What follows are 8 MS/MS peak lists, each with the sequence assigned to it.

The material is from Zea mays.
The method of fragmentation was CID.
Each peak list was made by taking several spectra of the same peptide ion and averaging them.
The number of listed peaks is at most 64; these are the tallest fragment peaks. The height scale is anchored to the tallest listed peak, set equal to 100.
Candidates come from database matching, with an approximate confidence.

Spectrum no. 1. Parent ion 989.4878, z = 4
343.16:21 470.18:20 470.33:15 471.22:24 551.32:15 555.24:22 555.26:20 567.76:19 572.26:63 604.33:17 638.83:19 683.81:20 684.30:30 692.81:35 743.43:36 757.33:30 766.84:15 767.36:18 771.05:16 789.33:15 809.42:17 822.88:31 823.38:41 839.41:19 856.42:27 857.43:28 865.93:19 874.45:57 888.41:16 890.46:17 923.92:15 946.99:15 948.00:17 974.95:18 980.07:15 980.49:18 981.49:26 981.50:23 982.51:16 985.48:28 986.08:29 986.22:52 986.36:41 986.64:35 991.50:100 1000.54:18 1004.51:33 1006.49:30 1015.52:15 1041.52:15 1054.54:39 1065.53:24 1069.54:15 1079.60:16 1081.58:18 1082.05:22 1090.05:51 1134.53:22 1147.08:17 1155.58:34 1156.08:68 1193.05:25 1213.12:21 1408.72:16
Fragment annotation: y_4 at 470.33, y_9 at 1079.60, y_15++ at 890.46, y_16++ at 946.99, y_17++ at 1004.51, y_20++ at 1156.08, y_20+++ at 771.05, b_10 at 1134.53, b_10++ at 567.76, b_12++ at 692.81, b_14++ at 822.88, b_15++ at 888.41, b_16++ at 923.92, y_19-H2O++ at 1081.58, y_19-NH3++ at 1082.05, y_20-H2O++ at 1147.08, b_12-H2O++ at 683.81, b_12-NH3++ at 684.30, b_13-H2O++ at 757.33, b_14++ M+1 at 823.38
Call: KPTTEFTAEEYSFLMATN[Deamidated]LESAYHLC[Carbamidomethyl]QIAHPLLK (high, 90%)
Share of listed intensity explained: 29% | Backbone bonds with an ion: 10 of 33

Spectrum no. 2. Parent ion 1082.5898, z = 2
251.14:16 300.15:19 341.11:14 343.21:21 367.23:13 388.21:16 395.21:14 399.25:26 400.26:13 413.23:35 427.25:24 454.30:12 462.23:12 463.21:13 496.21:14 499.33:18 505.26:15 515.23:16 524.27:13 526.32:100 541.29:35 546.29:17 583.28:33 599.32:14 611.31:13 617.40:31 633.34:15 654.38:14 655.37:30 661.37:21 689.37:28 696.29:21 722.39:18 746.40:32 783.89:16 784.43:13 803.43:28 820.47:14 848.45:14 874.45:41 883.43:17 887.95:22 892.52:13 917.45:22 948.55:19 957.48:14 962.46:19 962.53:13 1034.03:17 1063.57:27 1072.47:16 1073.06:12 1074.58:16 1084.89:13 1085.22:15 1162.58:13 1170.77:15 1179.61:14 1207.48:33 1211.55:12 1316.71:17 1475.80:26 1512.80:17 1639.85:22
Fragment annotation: y_5 at 617.40, y_8 at 948.55, y_14 at 1475.80, b_4 at 427.25, b_5 at 526.32, b_6 at 689.37, b_7 at 746.40, b_8 at 803.43, b_9 at 874.45, internal-EALV at 413.23
Call: IEALVYGGAIDNPSFLMLLK (high, 90%)
Share of listed intensity explained: 28% | Backbone bonds with an ion: 8 of 19

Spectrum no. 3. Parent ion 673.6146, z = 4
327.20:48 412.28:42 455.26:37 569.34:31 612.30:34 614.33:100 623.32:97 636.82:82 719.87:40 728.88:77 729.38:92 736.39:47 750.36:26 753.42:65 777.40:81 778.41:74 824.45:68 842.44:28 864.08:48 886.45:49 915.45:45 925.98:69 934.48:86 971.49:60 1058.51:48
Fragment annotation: y_5 at 614.33, y_6 at 777.40, y_8 at 971.49, y_9 at 1058.51, y_11++ at 636.82, y_13++ at 728.88, y_14++ at 778.41, y_15++ at 842.44, y_17++ at 934.48, y_17+++ at 623.32, b_3 at 327.20, b_8 at 753.42, b_9 at 824.45, y_13-H2O++ at 719.87, y_17-NH3++ at 925.98, b_8-NH3 at 736.39, y_13++ M+1 at 729.38
Call: IVNIGAANAPSQVLATLSGHYGPVWR (high, 90%)
Share of listed intensity explained: 79% | Backbone bonds with an ion: 11 of 25

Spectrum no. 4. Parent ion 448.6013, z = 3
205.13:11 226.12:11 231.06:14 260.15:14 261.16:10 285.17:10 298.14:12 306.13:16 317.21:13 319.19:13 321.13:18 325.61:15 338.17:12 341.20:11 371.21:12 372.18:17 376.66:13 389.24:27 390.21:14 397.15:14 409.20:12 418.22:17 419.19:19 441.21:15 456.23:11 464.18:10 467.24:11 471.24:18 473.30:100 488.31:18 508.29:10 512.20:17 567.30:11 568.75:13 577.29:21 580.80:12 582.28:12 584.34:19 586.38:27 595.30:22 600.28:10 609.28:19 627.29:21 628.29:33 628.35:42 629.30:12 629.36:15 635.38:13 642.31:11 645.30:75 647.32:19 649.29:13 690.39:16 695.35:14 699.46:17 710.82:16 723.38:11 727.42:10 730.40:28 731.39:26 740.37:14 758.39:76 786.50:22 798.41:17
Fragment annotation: y_3 at 317.21, y_5 at 473.30, y_6 at 586.38, y_7 at 699.46, y_8 at 786.50, b_3 at 372.18, b_4 at 471.24, b_6 at 645.30, b_7 at 758.39, y_6-NH3++ at 285.17, b_2-H2O at 226.12, b_6-H2O at 627.29, b_6-NH3 at 628.29, b_7-H2O at 740.37, b_9-NH3++ at 456.23, a_7 at 730.40, a_7 M+1 at 731.39
Call: KDQVSSLLGVLGK (very high, 99%)
Share of listed intensity explained: 43% | Backbone bonds with an ion: 7 of 12

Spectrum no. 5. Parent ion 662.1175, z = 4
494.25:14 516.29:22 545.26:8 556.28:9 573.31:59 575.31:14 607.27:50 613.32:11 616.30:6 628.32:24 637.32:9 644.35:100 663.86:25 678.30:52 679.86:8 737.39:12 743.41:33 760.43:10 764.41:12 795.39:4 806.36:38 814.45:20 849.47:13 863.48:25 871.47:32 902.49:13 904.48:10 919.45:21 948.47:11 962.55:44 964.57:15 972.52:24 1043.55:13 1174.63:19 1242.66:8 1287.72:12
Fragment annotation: y_4 at 516.29, y_5 at 573.31, y_6 at 644.35, y_7 at 743.41, y_8 at 814.45, y_9 at 871.47, y_10 at 972.52, y_11 at 1043.55, y_14++ at 679.86, b_7 at 764.41, b_8 at 863.48, b_9 at 962.55, b_11 at 1174.63, b_12 at 1287.72, y_5-NH3 at 556.28, internal-PDLPA at 494.25, internal-PAFATG at 545.26
Call: IIDITHAVVPDLPAFATGAVAGPMLR (very high, 99%)
Share of listed intensity explained: 57% | Backbone bonds with an ion: 13 of 25

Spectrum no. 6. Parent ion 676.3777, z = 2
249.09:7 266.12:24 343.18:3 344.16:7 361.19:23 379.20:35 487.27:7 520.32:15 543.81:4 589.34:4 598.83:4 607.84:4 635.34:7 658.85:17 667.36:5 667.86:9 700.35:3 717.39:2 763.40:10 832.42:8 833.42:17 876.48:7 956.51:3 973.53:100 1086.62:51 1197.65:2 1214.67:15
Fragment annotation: y_4 at 520.32, y_5 at 635.34, y_6 at 763.40, y_7 at 876.48, y_8 at 973.53, y_8++ at 487.27, y_9 at 1086.62, y_9++ at 543.81, y_10 at 1214.67, y_10++ at 607.84, b_2 at 266.12, b_3 at 379.20, b_5 at 589.34, b_6 at 717.39, b_7 at 832.42, y_8-NH3 at 956.51, y_10-NH3 at 1197.65, y_10-H2O++ at 598.83, b_2-NH3 at 249.09, b_3-H2O at 361.19, p-H2O++ at 667.36, p-NH3++ at 667.86, internal-PIQDFV at 700.35
Call: HQLPIQDFVVR (very high, 99%)
Share of listed intensity explained: 89% | Backbone bonds with an ion: 7 of 10

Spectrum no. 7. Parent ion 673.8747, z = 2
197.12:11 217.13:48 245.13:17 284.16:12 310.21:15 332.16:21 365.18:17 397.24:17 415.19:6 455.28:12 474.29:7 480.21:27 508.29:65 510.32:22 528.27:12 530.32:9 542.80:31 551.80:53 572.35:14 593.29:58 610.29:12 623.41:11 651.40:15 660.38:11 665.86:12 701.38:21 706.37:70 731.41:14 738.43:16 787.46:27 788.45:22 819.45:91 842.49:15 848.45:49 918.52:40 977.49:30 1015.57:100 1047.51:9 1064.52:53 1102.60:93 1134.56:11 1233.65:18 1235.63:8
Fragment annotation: y_3 at 365.18, y_4 at 480.21, y_5 at 593.29, y_6 at 706.37, y_7 at 819.45, y_8 at 918.52, y_9 at 1015.57, y_9++ at 508.29, y_10 at 1102.60, y_10++ at 551.80, y_11 at 1233.65, b_2 at 245.13, b_3 at 332.16, b_5 at 528.27, y_10-H2O++ at 542.80, a_2 at 217.13, internal-PV at 197.12, internal-SPV at 284.16, internal-PVL at 310.21, internal-SPVL at 397.24, internal-MSPV at 415.19, internal-LLLD at 455.28, internal-PVLLLD at 651.40
Call: IMSPVLLLDMSK (very high, 99%)
Share of listed intensity explained: 69% | Backbone bonds with an ion: 9 of 11

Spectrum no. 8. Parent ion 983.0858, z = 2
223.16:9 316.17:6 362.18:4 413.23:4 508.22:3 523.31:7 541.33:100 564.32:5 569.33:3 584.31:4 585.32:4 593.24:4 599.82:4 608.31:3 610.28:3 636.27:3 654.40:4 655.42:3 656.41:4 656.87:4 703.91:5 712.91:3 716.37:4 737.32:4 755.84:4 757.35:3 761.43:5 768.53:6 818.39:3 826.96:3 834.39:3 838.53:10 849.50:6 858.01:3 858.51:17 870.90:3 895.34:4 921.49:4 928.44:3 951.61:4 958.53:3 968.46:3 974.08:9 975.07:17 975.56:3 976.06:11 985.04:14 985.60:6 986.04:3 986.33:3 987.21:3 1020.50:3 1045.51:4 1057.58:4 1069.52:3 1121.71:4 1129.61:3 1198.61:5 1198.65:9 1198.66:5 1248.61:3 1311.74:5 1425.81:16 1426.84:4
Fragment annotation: y_5 at 541.33, y_6 at 654.40, y_8 at 838.53, y_9 at 951.61, y_11 at 1121.71, y_16++ at 858.01, b_6 at 716.37, b_10++ at 564.32, b_11 at 1198.66, b_11++ at 599.82, b_12 at 1311.74, b_13++ at 712.91, b_14++ at 761.43, y_5-H2O at 523.31, y_16-NH3++ at 849.50, b_5-H2O at 584.31, b_13-H2O++ at 703.91, a_2 at 223.16, p-H2O++ at 974.08, y_6 M+1 at 655.42
Call: HLHTINQLGIALIPPVTK (very high, 99%)
Share of listed intensity explained: 47% | Backbone bonds with an ion: 9 of 17